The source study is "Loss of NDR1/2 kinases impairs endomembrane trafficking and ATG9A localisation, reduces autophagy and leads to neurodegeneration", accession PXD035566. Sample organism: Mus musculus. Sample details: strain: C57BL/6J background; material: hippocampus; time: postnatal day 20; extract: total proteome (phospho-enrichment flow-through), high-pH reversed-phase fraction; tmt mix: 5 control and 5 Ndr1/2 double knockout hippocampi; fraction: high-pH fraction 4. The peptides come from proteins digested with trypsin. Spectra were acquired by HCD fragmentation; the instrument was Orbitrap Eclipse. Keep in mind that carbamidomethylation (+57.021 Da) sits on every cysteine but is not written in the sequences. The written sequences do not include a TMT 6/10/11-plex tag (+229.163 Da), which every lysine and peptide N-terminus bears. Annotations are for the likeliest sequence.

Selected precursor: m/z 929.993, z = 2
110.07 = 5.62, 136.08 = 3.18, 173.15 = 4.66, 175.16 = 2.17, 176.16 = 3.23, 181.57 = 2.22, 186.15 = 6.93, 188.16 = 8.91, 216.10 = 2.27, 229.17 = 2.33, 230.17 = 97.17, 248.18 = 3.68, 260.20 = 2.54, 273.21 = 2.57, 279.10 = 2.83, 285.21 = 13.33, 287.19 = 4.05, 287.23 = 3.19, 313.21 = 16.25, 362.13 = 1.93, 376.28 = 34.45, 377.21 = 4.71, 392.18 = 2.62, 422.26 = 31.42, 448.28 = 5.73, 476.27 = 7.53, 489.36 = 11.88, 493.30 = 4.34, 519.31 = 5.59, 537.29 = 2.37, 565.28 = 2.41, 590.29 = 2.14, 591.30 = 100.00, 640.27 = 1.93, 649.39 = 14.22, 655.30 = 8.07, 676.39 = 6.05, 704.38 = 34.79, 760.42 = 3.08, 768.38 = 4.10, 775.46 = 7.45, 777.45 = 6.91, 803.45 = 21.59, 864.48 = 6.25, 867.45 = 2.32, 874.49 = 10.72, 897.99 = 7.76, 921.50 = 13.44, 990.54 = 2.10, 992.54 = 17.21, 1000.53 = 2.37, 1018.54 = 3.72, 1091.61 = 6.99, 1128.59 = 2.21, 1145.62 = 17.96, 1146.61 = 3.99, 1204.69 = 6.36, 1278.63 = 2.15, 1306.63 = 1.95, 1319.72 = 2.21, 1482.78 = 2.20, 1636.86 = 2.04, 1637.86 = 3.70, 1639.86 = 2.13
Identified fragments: 376.28 -> y1 +K, 489.36 -> y2 +L, 649.39 -> y3 +C, 777.45 -> y4 +Q, 864.48 -> y5 +S, 921.50 -> y6 +G, 992.54 -> y7 +A, 1091.61 -> y8 +V, 1204.69 -> y9 +L, 1319.72 -> y10 +D, 1482.78 -> y11 +Y, 377.21 -> b1 +M[+15.9949], 655.30 -> b3 +YD, 768.38 -> b4 +L, 867.45 -> b5 +V, 760.42 -> y4-NH3, 476.27 -> b2-CH4SO, 591.30 -> b3-CH4SO, 704.38 -> b4-CH4SO, 803.45 -> b5-CH4SO, 874.49 -> b6-CH4SO, 1018.54 -> b8-CH4SO, 1146.61 -> b9-CH4SO, 1306.63 -> b10-CH4SO, 897.99 -> p-CH4SO^2, 216.10 -> int AGS, 392.18 -> int YDL, 136.08 -> imm. Y, 230.17 -> whole tag
Interpretation: M[+15.9949]YDLVAGSQCLK
Confidence: almost certain
Formula: C75[13C]8H137N17[15N]2O24S2
Calculated monoisotopic mass: 1857.9734 Da
Bond coverage: 11 of 11
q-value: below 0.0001
Source protein: Glycerol-3-phosphate dehydrogenase, mitochondrial (Gpd2, Q64521)
Position in protein: 179-190
Organism: Mus musculus